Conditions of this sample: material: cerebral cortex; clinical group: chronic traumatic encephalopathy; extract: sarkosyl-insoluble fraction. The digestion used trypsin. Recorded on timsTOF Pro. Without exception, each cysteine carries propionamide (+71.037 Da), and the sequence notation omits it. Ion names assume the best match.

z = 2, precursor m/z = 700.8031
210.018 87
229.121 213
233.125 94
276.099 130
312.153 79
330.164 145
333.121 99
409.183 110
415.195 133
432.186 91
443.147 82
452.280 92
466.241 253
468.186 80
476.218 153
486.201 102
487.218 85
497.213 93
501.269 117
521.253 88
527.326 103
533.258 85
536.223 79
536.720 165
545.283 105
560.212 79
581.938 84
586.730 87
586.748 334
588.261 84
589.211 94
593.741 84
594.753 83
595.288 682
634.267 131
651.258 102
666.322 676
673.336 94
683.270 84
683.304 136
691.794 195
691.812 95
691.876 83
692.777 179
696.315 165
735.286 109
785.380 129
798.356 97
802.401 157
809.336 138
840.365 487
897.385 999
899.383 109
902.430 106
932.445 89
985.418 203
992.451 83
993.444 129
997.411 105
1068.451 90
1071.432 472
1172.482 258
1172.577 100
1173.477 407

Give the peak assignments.
ion	m/z
b2+	229.121
b3-H2O+	312.153
b3+	330.164
internal-TCG	333.121
y4+	466.241
b4-H2O+	486.201
y9++	536.223
y10++	586.748
y5+	595.288
y11++	651.258
y6+	666.322
parent-H2O++	691.794
b6+	735.286
y7+	840.365
y8+	897.385
y9+	1071.432
y10+	1172.482

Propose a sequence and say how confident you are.
VETCGCAEGYAR
Chance of being right: 0.99